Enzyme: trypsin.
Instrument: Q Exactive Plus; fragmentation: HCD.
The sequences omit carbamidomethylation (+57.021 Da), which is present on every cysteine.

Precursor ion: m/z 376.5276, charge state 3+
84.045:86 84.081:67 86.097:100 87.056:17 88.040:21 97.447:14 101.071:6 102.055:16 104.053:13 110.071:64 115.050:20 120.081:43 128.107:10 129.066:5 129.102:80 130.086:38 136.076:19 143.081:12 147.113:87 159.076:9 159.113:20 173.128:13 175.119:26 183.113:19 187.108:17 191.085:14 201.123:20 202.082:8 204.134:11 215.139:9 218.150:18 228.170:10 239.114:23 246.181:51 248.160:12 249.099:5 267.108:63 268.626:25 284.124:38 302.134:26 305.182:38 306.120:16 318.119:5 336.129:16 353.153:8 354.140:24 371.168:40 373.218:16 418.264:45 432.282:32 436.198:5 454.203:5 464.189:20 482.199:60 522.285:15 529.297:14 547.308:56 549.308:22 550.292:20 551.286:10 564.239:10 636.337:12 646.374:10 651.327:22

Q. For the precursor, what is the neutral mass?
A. 1126.561 Da, i.e. (m/z − 1.00728) × 3.

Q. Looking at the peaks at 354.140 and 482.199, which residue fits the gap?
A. The interval measures 128.059 and matches glutamine (Q), residue mass 128.059.

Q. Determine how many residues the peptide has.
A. It contains 10 residues.

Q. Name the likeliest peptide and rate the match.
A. HESQVDSVVK, probability 99%

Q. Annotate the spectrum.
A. 84.045 is immonium E-H2O; 84.081 is immonium K-NH3; 88.040 is immonium D; 101.071 is immonium Q; 102.055 is immonium E; 110.071 is immonium H; 129.102 is y1-H2O; 130.086 is y1-NH3; 147.113 is y1; 173.128 is y3++; 228.170 is y2-H2O; 239.114 is a2; 246.181 is y2; 249.099 is b2-H2O; 267.108 is b2; 284.124 is internal VDS-H2O; 302.134 is internal VDS; 336.129 is b3-H2O; 354.140 is b3; 432.282 is y4; 454.203 is a4; 464.189 is b4-H2O; 482.199 is b4; 529.297 is y5-H2O; 547.308 is y5; 564.239 is b5-NH3; 646.374 is y6

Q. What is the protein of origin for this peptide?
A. Receptor expression-enhancing protein 5 (Reep5, Q60870), residues 144 to 153.

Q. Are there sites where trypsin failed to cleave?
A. No, none.

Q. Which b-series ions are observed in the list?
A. b2, b3 and b4.

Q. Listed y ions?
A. y1, y2, y3, y4, y5 and y6.